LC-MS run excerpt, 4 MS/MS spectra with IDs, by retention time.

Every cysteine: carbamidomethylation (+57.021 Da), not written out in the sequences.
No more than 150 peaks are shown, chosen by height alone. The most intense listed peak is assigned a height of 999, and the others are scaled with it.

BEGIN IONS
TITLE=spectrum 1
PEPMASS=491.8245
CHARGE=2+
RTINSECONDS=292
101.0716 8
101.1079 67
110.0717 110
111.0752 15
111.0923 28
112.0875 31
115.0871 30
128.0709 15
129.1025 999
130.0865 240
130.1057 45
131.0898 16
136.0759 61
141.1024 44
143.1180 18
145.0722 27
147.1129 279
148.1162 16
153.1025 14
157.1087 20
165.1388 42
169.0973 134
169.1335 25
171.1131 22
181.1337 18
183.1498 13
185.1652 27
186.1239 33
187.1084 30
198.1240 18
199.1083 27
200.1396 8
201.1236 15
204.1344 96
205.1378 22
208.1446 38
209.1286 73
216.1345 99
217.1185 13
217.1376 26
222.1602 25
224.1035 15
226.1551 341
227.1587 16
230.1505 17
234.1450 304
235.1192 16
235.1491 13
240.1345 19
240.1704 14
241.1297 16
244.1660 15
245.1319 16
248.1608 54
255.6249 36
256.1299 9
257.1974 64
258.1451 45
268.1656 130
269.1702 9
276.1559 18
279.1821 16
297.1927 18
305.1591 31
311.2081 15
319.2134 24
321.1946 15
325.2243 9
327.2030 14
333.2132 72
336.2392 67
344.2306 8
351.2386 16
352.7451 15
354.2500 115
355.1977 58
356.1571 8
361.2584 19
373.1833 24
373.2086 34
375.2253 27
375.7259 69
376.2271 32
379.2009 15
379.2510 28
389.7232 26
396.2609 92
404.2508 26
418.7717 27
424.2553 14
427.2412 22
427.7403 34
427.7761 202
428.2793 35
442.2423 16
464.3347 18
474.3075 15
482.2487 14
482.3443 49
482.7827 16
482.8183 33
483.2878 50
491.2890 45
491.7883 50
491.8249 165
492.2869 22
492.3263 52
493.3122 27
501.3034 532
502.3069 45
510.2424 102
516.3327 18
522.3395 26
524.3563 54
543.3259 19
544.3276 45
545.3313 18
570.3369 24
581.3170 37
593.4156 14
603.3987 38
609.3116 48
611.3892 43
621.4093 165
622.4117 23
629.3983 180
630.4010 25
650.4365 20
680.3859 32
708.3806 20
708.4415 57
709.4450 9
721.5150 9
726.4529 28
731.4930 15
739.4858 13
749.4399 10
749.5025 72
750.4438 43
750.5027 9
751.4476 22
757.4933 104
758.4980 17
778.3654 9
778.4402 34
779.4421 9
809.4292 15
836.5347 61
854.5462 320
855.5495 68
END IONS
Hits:
1) KPKKPAVSK (confidence 99%)
Modified residues: none | Observed mass: 981.634 Da
Peak annotations:
  101.1079 a1
  129.1025 y1-H2O
  130.0865 y1-NH3
  130.1057 y1-H2O+i
  131.0898 y1-NH3+i
  141.1024 int. PA-CO
  143.1180 int. AV-CO
  147.1129 y1
  148.1162 y1+i
  169.0973 int. PA
  171.1131 int. AV
  187.1084 int. VS
  208.1446 b2-H2O
  209.1286 b2-NH3
  216.1345 y2-H2O
  217.1185 y2-NH3
  217.1376 y2-H2O+i
  226.1551 b2
  227.1587 b2+i
  234.1450 y2
  235.1491 y2+i
  240.1345 int. AVS-H2O
  257.1974 int. KK
  258.1451 int. AVS
  268.1656 int. PAV
  269.1702 int. PAV+i
  297.1927 int. KPA
  333.2132 y3
  336.2392 b3-H2O
  354.2500 b3
  355.1977 int. PAVS
  379.2510 y7^2
  396.2609 int. KPAV
  404.2508 y4
  418.7717 b8^2
  427.7761 y8^2
  428.2793 y8^2+i
  464.3347 b4-H2O
  482.3443 b4
  482.8183 prec-H2O^2
  483.2878 y5-H2O
  491.8249 prec^2
  492.3263 prec^2+i
  501.3034 y5
  502.3069 y5+i
  522.3395 int. PKKPA
  611.3892 y6-H2O
  621.4093 int. PKKPAV
  622.4117 int. PKKPAV+i
  629.3983 y6
  630.4010 y6+i
  650.4365 b6
  731.4930 b7-H2O
  739.4858 y7-H2O
  749.5025 b7
  750.5027 b7+i
  757.4933 y7
  758.4980 y7+i
  836.5347 b8
  854.5462 y8
  855.5495 y8+i

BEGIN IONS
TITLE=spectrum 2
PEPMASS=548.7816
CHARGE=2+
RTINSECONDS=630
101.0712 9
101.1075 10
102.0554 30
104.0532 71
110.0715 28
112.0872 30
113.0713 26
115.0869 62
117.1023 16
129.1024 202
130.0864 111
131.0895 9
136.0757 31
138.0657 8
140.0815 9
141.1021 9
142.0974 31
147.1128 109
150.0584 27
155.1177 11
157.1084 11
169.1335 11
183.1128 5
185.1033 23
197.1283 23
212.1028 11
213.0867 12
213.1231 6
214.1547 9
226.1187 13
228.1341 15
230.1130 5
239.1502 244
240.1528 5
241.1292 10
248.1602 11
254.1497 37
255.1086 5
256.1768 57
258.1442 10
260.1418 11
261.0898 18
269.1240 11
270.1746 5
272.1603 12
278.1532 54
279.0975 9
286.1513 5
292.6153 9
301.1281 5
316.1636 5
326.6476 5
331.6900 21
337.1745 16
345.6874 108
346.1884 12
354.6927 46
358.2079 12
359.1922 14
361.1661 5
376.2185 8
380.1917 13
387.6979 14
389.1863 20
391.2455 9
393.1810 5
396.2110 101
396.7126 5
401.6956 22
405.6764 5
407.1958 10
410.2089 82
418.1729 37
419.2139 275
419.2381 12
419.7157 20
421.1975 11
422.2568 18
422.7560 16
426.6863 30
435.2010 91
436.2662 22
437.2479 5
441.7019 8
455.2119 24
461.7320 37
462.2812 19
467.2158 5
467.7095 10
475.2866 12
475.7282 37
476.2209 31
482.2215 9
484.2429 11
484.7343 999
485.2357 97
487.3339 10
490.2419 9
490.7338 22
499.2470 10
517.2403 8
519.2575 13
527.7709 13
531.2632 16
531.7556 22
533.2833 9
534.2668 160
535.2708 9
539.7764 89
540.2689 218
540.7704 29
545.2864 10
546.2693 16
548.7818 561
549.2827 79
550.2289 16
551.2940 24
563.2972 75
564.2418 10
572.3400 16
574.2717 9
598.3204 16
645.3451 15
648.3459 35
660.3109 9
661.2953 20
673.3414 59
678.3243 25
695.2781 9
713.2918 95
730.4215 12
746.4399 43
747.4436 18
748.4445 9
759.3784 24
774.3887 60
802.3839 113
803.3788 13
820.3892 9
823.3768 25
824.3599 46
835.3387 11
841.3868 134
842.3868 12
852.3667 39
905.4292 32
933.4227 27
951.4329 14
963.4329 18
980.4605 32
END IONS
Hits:
1) VRYDREMK (confidence 99%)
Modified residues: none | Observed mass: 1095.549 Da
Peak annotations:
  101.1075 Imm-K
  102.0554 Imm-E
  104.0532 Imm-M
  112.0872 Imm-R-NH3
  129.1024 y1-H2O
  130.0864 y1-NH3
  131.0895 y1-NH3+i
  136.0757 Imm-Y
  147.1128 y1
  239.1502 b2-NH3
  240.1528 b2-NH3+i
  256.1768 b2
  260.1418 y2-H2O
  261.0898 int. EM
  278.1532 y2
  279.0975 int. YD
  286.1513 int. RE
  337.1745 b5-NH3^2
  345.6874 b5^2
  346.1884 b5^2+i
  389.1863 y3-H2O
  391.2455 a3
  401.6956 b6-NH3^2
  407.1958 y3
  410.2089 b6^2
  419.2381 b3
  421.1975 y6^2
  435.2010 int. RYD
  467.2158 b7-NH3^2
  475.7282 b7^2
  490.2419 y7-H2O^2
  490.7338 y7-NH3^2
  499.2470 y7^2
  517.2403 b4-NH3
  534.2668 b4
  535.2708 b4+i
  539.7764 prec-H2O^2
  540.2689 prec-NH3^2
  540.7704 prec-NH3^2+i
  545.2864 y4-H2O
  546.2693 y4-NH3
  548.7818 prec^2
  549.2827 prec^2+i
  563.2972 y4
  564.2418 int. YDRE
  660.3109 y5-H2O
  661.2953 y5-NH3
  673.3414 b5-NH3
  678.3243 y5
  802.3839 b6-NH3
  823.3768 y6-H2O
  824.3599 y6-NH3
  841.3868 y6
  842.3868 y6+i
  933.4227 b7-NH3
  980.4605 y7-NH3

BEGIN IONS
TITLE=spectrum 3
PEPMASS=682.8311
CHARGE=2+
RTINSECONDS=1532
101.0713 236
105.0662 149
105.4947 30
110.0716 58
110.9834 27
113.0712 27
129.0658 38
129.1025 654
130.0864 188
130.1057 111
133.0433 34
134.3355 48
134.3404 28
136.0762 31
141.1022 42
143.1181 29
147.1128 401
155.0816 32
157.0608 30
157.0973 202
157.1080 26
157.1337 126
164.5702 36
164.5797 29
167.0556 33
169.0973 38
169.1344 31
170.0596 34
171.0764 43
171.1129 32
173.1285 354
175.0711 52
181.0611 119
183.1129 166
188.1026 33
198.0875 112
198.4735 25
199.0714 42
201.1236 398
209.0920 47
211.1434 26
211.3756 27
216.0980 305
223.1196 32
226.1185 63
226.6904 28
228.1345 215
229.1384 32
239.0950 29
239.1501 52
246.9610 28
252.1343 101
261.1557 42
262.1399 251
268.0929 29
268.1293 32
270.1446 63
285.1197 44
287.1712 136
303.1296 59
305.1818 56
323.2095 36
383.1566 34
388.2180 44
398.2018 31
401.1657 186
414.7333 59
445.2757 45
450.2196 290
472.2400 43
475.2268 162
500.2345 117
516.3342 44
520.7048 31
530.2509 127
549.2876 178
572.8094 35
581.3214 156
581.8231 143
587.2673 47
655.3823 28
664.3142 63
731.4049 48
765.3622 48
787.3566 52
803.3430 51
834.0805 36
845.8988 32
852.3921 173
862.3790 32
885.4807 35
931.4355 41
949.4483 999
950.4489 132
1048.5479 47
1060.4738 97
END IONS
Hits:
1) LSSQPSTDVSTDK (confidence 99%)
Modified residues: none | Observed mass: 1363.648 Da
Peak annotations:
  101.0713 Imm-Q
  129.1025 y1-H2O
  130.0864 y1-NH3
  130.1057 y1-H2O+i
  147.1128 y1
  157.0608 int. SS-H2O
  173.1285 a2
  175.0711 int. SS
  183.1129 b2-H2O
  188.1026 int. SQ-CO
  198.0875 int. SQ-H2O
  201.1236 b2
  216.0980 int. SQ
  226.1185 int. QP
  262.1399 y2
  270.1446 b3-H2O
  285.1197 int. SSQ-H2O
  303.1296 int. SSQ
  398.2018 b4-H2O
  401.1657 int. PSTD
  450.2196 y4
  475.2268 y9^2
  500.2345 int. PSTDV
  530.2509 y10-H2O^2
  549.2876 y5
  587.2673 int. PSTDVS
  664.3142 y6
  765.3622 y7
  852.3921 y8
  931.4355 y9-H2O
  949.4483 y9
  950.4489 y9+i
  1060.4738 y10-NH3

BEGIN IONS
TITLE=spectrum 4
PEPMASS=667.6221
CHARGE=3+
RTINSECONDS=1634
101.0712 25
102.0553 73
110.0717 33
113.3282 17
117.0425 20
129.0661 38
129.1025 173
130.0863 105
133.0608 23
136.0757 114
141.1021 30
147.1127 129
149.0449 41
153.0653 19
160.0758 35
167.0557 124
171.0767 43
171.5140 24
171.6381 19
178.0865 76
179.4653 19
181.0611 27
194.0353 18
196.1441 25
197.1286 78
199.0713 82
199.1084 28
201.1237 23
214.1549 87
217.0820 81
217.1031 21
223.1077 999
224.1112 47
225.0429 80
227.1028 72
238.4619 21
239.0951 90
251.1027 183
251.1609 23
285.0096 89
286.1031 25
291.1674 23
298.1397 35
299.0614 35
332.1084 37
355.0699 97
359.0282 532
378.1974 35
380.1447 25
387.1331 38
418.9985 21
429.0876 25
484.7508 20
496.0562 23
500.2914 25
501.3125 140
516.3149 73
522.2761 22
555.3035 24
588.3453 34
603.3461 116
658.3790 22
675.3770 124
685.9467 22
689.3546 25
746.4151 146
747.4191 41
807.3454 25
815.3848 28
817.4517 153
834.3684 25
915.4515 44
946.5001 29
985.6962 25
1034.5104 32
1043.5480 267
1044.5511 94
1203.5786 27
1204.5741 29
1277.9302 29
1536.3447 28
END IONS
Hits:
1) SYESSEDCPEAASSPTRK (confidence 99%)
Modified residues: only the fixed ones | Observed mass: 1999.844 Da
Peak annotations:
  102.0553 Imm-E
  129.1025 y1-H2O
  130.0863 y1-NH3
  136.0757 Imm-Y
  147.1127 y1
  199.0713 int. ES-H2O
  199.1084 int. PT
  217.0820 int. ES
  223.1077 a2
  224.1112 a2+i
  227.1028 int. PE
  251.1027 b2
  251.1609 y4^2
  298.1397 int. PEA
  332.1084 int. SED
  380.1447 b3
  387.1331 int. CPE
  501.3125 y4
  522.2761 y10^2
  588.3453 y5
  675.3770 y6
  746.4151 y7
  747.4191 y7+i
  817.4517 y8
  946.5001 y9
  1043.5480 y10
  1044.5511 y10+i
  1203.5786 y11
  1204.5741 y11+i

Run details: Sample source (organism): Mus musculus. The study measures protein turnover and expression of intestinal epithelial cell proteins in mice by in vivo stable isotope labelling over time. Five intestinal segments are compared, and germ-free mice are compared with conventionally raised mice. Conditions of this sample: fraction: SAX fraction pH 11. Proteolysis was carried out with trypsin. Spectra were acquired by HCD fragmentation.